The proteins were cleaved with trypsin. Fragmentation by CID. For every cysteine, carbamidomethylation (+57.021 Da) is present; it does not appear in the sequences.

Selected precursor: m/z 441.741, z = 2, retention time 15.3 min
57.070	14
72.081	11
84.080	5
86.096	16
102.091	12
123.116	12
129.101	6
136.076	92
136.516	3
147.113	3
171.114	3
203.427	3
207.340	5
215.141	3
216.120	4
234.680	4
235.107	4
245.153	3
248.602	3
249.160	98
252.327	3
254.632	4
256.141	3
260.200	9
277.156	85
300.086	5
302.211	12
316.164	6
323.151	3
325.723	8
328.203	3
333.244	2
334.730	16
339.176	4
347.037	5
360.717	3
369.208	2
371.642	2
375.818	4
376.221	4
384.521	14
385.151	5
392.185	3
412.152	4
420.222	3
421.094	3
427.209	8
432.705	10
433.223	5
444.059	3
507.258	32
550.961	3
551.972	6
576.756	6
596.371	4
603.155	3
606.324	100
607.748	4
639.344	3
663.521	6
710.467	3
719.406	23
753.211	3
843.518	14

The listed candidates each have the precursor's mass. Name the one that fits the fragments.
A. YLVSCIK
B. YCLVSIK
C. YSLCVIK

Option A. Matched b and y fragment ions: 8 for A, 3 for B and 3 for C.

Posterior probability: 0.95
Assigned peaks: 606.324 y5; 249.160 a2; 136.076 Imm-Y; 277.156 b2; 507.258 y4; 719.406 y6; 86.096 Imm-L/I; 72.081 Imm-V; 260.200 y2; 129.101 y1-H2O; 433.223 p-NH3++; 84.080 Imm-K-NH3; 376.221 b3; 420.222 y3; 147.113 y1